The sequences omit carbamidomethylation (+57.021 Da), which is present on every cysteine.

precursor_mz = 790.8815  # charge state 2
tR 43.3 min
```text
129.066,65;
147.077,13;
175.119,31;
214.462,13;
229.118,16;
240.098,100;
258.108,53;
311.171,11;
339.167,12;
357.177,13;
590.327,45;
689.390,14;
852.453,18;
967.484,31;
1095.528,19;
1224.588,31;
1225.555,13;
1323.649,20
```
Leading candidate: EQVEQDYVASTGVR
Conf.: very strong, 99%
Could also be: none
PTMs: none; Theoretical neutral mass: 1579.7478 Da; Share of listed intensity explained: 78%; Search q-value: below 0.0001; Order taken from the database: E1-Q2, A9-V13
Marked peaks: {"y1": 175.119, "y6": 590.327, "y7": 689.390, "y8": 852.453, "y9": 967.484, "y10": 1095.528, "y11": 1224.588, "y12": 1323.649, "b2": 258.108, "b3": 357.177, "b2-H2O": 240.098, "b3-H2O": 339.167, "VE internal": 229.118}

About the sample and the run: The sample comes from Microbacterium sp. LEw-1055. Sample conditions: strain: Viu22. Proteins were digested with trypsin. Measured on Q Exactive HF.